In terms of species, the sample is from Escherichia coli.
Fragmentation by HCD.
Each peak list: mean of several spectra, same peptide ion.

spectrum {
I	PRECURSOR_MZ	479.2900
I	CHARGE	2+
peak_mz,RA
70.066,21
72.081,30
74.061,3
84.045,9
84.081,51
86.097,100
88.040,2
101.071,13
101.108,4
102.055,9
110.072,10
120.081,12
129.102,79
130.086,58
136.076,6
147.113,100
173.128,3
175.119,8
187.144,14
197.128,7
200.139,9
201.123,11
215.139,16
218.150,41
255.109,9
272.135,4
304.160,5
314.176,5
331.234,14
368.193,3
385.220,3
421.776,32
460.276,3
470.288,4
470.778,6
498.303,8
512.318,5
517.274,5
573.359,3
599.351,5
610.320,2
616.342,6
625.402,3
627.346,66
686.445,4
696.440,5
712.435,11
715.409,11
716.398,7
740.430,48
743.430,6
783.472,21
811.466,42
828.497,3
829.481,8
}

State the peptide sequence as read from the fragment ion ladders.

The precursor m/z of 479.2900 at charge 2+ translates to a neutral mass of 956.565 Da.

y ladder as read from the C-terminus, with water plus a proton (19.018) as the base:
y1 147.113: +128.095 = K
y2 218.150: +71.037 = A
y3 331.234: +113.084 = L/I
y4 460.276: +129.042 = E
y5 573.359: +113.083 = L/I
y6 686.445: +113.086 = L/I
Gap between the last y ion and the whole peptide (MH+): 271.13 = a gap that could be D + R

b ladder from the N-terminus, baseline proton = 1.007:
b2 272.135: +271.128 = a gap that could be D + R
b3 385.220: +113.085 = L/I
b4 498.303: +113.083 = L/I
b5 627.346: +129.043 = E
b6 740.430: +113.084 = L/I
b7 811.466: +71.036 = A
Remaining mass between the last b ion and MH+ - H2O: 128.10 = K

That gives (271.128 Da)LLELAK; these steps do not settle the rest. Each L may be isoleucine.

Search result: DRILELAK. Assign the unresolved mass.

DR weighs 271.128, for the gap of 271.128.
The whole peptide comes to 956.565 Da, against 956.565 measured.

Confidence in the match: 0.99
Interpreted peaks: 84.045 (E-H2O immonium), 84.081 (K-NH3 immonium), 86.097 (L/I immonium), 88.040 (a1), 101.108 (K immonium), 102.055 (E immonium), 129.102 (y1-H2O), 130.086 (y1-NH3), 147.113 (y1), 200.139 (y2-H2O), 201.123 (y2-NH3), 218.150 (y2), 255.109 (b2-NH3), 272.135 (b2), 314.176 (b5++), 331.234 (y3), 368.193 (b3-NH3), 385.220 (b3), 421.776 (y7++), 460.276 (y4), 470.288 (parent-H2O++), 470.778 (parent-NH3++), 498.303 (b4), 512.318 (internal-RILE), 573.359 (y5), 599.351 (a5), 610.320 (b5-NH3), 627.346 (b5), 686.445 (y6), 712.435 (a6), 740.430 (b6), 783.472 (a7), 811.466 (b7)